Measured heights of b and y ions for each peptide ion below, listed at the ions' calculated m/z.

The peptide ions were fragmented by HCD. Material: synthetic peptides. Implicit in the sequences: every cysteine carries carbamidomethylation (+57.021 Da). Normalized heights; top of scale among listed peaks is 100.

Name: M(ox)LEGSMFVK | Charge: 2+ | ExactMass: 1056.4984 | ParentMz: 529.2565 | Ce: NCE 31
* x:147.11, int:37, ann:y1
* x:246.18, int:21, ann:y2
* x:261.13, int:43, ann:b2
* x:390.17, int:22, ann:b3
* x:393.25, int:15, ann:y3
* x:524.29, int:9, ann:y4
* x:611.32, int:8, ann:y5
* x:668.34, int:82, ann:y6
* x:797.39, int:100, ann:y7
* x:910.47, int:28, ann:y8

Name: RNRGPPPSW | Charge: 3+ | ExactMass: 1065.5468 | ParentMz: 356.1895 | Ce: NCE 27
* x:205.10, int:28, ann:y1
* x:242.64, int:33, ann:b4^2
* x:271.15, int:1, ann:b2
* x:291.17, int:76, ann:b5^2
* x:292.13, int:3, ann:y2
* x:339.69, int:31, ann:b6^2
* x:388.22, int:17, ann:b7^2
* x:389.18, int:1, ann:y3
* x:427.25, int:1, ann:b3
* x:431.74, int:100, ann:b8^2
* x:484.27, int:2, ann:b4
* x:775.43, int:2, ann:b7

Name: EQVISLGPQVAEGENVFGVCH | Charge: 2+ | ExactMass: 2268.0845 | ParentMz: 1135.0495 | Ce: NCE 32
* x:156.08, int:22, ann:y1
* x:258.11, int:100, ann:b2
* x:316.11, int:51, ann:y2
* x:357.18, int:89, ann:b3
* x:415.18, int:9, ann:y3
* x:470.26, int:13, ann:b4
* x:472.20, int:42, ann:y4
* x:557.29, int:13, ann:b5
* x:619.27, int:42, ann:y5
* x:659.30, int:1, ann:y12^2
* x:670.38, int:3, ann:b6
* x:718.33, int:10, ann:y6
* x:727.40, int:4, ann:b7
* x:771.85, int:5, ann:y14^2
* x:800.36, int:2, ann:y15^2
* x:832.38, int:16, ann:y7
* x:952.51, int:1, ann:b9
* x:961.42, int:5, ann:y8
* x:1018.44, int:25, ann:y9
* x:1051.58, int:1, ann:b10
* x:1147.48, int:14, ann:y10
* x:1218.52, int:29, ann:y11
* x:1317.59, int:11, ann:y12
* x:1542.70, int:23, ann:y14
* x:1599.72, int:35, ann:y15
* x:1712.81, int:5, ann:y16
* x:1799.84, int:10, ann:y17
* x:1912.92, int:1, ann:y18

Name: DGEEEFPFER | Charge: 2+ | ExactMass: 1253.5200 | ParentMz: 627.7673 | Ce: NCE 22
* x:173.06, int:11, ann:b2
* x:175.12, int:11, ann:y1
* x:302.10, int:34, ann:b3
* x:304.16, int:4, ann:y2
* x:348.18, int:1, ann:y5^2
* x:431.14, int:20, ann:b4
* x:451.23, int:4, ann:y3
* x:477.22, int:3, ann:y7^2
* x:541.74, int:5, ann:y8^2
* x:548.28, int:100, ann:y4
* x:560.18, int:27, ann:b5
* x:570.25, int:3, ann:y9^2
* x:695.35, int:66, ann:y5
* x:707.25, int:20, ann:b6
* x:824.39, int:43, ann:y6
* x:953.44, int:38, ann:y7
* x:1082.48, int:1, ann:y8

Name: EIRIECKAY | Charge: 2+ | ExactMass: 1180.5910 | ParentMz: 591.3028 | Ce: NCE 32
* x:182.08, int:34, ann:y1
* x:243.13, int:2, ann:b2
* x:253.12, int:17, ann:y2
* x:271.13, int:4, ann:y4^2
* x:381.21, int:7, ann:y3
* x:399.24, int:7, ann:b3
* x:465.25, int:9, ann:b7^2
* x:500.77, int:100, ann:b8^2
* x:512.32, int:7, ann:b4
* x:526.78, int:9, ann:y8^2
* x:541.24, int:4, ann:y4
* x:641.36, int:41, ann:b5
* x:783.37, int:18, ann:y6
* x:801.39, int:47, ann:b6
* x:929.49, int:43, ann:b7
* x:939.47, int:3, ann:y7
* x:1000.52, int:5, ann:b8

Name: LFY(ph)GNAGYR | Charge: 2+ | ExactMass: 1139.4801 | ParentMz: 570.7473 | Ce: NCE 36
* x:175.12, int:23, ann:y1
* x:261.16, int:17, ann:b2
* x:338.18, int:7, ann:y2
* x:395.20, int:24, ann:y3
* x:466.24, int:23, ann:y4
* x:504.19, int:5, ann:b3
* x:514.21, int:20, ann:y8^2
* x:561.21, int:2, ann:b4
* x:580.28, int:12, ann:y5
* x:637.31, int:88, ann:y6
* x:880.33, int:100, ann:y7
* x:1027.40, int:34, ann:y8

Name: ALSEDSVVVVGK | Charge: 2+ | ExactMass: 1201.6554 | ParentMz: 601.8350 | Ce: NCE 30
* x:147.11, int:5, ann:y1
* x:185.13, int:55, ann:b2
* x:204.13, int:35, ann:y2
* x:272.16, int:12, ann:b3
* x:303.20, int:32, ann:y3
* x:401.20, int:7, ann:b4
* x:402.27, int:28, ann:y4
* x:501.34, int:22, ann:y5
* x:509.77, int:2, ann:y10^2
* x:516.23, int:2, ann:b5
* x:566.32, int:1, ann:y11^2
* x:600.41, int:8, ann:y6
* x:687.44, int:21, ann:y7
* x:702.33, int:2, ann:b7
* x:801.40, int:2, ann:b8
* x:802.47, int:46, ann:y8
* x:900.47, int:1, ann:b9
* x:931.51, int:22, ann:y9
* x:1018.54, int:100, ann:y10
* x:1131.63, int:1, ann:y11